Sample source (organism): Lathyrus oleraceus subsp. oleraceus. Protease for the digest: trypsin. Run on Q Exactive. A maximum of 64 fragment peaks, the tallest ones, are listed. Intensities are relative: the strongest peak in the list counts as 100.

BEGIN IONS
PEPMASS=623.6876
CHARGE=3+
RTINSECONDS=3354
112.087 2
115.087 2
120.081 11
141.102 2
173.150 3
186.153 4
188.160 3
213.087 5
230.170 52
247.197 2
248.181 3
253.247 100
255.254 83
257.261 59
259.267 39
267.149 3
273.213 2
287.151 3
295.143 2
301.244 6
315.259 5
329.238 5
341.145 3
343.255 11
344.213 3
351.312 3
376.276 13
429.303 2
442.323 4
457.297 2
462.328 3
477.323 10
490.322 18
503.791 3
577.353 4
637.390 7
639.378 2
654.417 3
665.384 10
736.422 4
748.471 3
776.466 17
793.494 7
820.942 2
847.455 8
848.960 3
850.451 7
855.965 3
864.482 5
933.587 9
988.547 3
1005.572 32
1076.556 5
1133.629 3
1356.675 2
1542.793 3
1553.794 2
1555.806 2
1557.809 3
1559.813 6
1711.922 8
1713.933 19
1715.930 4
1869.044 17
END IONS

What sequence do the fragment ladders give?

The precursor m/z of 623.6876 at charge 3+ translates to a neutral mass of 1868.041 Da.

y series, C-terminal end first, starting from the mass of water plus a proton (19.018):
y1 376.276: +357.258 = K(+229.16)
y2 477.323: +101.047 = T
y4 665.384: +188.061 = perhaps G + M, or S + T (order unknown)
y5 736.422: +71.038 = A
y6 864.482: +128.060 = Q
y8 1076.556: +212.074 = perhaps D + P (order unknown)
What remains between the final y ion and the whole peptide (MH+)? 792.49 = an unassigned stretch

From the N-terminus, the b series, with one proton (1.007) as its origin:
b1 343.255: +342.248 = L/I with the terminal +229.16
b2 490.322: +147.067 = F
b3 637.390: +147.068 = F
b4 793.494: +156.104 = R
b6 1005.572: +212.078 = perhaps D + P (order unknown)
b7 1133.629: +128.057 = Q

What the steps support is (+229.16)-LFFR[212.078]QA[188.061]TK(+229.16); they leave the rest open. L = Leu or Ile.

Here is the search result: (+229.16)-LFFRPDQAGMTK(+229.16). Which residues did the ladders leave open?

212.078: PD, 212.080 by calculation
188.061: GM, 188.062 by calculation
The whole peptide comes to 1868.038 Da, against 1868.041 measured.

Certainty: 99%
Ions assigned: 112.09 [R-NH3 immonium] | 120.08 [F immonium] | 230.17 [whole tag] | 315.26 [a1] | 341.15 [PDQ internal] | 343.26 [b1] | 376.28 [y1] | 462.33 [a2] | 477.32 [y2] | 490.32 [b2] | 637.39 [b3] | 665.38 [y4] | 736.42 [y5] | 776.47 [b4-NH3] | 793.49 [b4] | 847.46 [y6-NH3] | 864.48 [y6] | 988.55 [b6-NH3] | 1005.57 [b6] | 1076.56 [y8] | 1133.63 [b7] | 1869.04 [p]